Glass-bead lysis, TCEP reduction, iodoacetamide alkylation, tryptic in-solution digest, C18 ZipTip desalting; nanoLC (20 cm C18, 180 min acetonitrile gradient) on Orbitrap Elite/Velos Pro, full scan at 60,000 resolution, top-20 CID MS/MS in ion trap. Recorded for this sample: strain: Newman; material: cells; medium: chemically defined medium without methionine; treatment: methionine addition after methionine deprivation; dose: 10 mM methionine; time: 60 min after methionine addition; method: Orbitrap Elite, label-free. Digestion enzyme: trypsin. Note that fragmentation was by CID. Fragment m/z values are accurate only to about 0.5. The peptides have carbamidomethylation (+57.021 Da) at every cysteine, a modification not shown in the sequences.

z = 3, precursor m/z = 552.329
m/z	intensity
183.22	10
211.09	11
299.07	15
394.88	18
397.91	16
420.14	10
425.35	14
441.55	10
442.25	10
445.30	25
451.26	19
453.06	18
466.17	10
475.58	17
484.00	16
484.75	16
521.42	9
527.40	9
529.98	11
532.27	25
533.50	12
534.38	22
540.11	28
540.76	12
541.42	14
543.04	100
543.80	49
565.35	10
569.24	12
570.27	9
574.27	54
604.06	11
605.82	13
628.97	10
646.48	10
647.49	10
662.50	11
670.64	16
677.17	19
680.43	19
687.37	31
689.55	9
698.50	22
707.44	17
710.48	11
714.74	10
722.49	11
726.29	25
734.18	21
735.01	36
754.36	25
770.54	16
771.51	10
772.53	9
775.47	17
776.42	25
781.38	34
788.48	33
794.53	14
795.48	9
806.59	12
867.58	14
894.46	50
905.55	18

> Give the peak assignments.
445.30 (y4) | 574.27 (y5 +E) | 687.37 (y6 +L) | 788.48 (y7 +T) | 394.88 (y7 2+) | 451.26 (y8 2+ +I) | 707.44 (y13 2+) | 754.36 (b7) | 867.58 (b8 +I) | 484.75 (b9 2+ +T) | 541.42 (b10 2+ +L) | 605.82 (b11 2+ +E) | 662.50 (b12 2+ +I)

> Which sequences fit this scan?
IKPQSTVITLEIQGK
Confidence: 99%